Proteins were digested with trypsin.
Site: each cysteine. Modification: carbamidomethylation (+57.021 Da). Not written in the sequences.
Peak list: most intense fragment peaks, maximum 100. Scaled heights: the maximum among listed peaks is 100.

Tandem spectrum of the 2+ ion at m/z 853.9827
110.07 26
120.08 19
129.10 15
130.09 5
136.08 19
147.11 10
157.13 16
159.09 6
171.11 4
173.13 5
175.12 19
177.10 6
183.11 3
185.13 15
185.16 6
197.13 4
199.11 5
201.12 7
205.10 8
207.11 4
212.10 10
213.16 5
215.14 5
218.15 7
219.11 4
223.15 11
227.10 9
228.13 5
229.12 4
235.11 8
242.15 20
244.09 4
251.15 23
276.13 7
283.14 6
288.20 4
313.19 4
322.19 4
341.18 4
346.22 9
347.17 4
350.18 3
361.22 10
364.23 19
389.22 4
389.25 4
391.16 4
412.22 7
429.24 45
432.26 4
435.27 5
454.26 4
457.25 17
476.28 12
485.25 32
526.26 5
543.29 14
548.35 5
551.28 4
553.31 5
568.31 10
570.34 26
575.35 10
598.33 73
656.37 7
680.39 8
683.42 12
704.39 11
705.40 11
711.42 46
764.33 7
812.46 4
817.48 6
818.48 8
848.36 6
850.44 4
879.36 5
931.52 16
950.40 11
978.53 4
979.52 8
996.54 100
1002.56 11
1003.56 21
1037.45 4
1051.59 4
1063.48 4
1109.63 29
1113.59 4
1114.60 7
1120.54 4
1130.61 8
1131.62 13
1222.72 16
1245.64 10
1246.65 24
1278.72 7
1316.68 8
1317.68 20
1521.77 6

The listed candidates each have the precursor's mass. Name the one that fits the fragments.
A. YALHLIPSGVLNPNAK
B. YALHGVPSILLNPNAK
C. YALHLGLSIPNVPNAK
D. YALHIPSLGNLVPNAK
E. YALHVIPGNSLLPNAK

Option: A; peptide: YALHLIPSGVLNPNAK. Matches among the b and y ions: 16 for A, 11 for B, 10 for C, 11 for D and 9 for E.

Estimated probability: 0.99
Explained peaks: 110.07 -> H immonium, 129.10 -> y1-H2O, 130.09 -> y1-NH3, 136.08 -> Y immonium, 147.11 -> y1, 157.13 -> int. AL-CO, 185.13 -> int. AL, 185.16 -> int. VL-CO, 201.12 -> y2-NH3, 207.11 -> a2, 212.10 -> int. NP, 213.16 -> int. VL, 218.15 -> y2, 223.15 -> int. LH-CO, 228.13 -> int. LN, 235.11 -> b2, 251.15 -> int. LH, 283.14 -> int. PNA, 322.19 -> int. ALH, 341.18 -> int. PSGV, 364.23 -> int. LHL, 412.22 -> y4-NH3, 429.24 -> y4, 435.27 -> int. ALHL, 454.26 -> int. PSGVL, 457.25 -> a4, 485.25 -> b4, 526.26 -> y5-NH3, 543.29 -> y5, 568.31 -> int. PSGVLN, 570.34 -> a5, 598.33 -> b5, 656.37 -> y6, 680.39 -> y13^2, 683.42 -> a6, 711.42 -> b6, 812.46 -> y8, 978.53 -> y10-H2O, 979.52 -> y10-NH3, 996.54 -> y10, 1051.59 -> b10, 1109.63 -> y11, 1222.72 -> y12, 1278.72 -> b12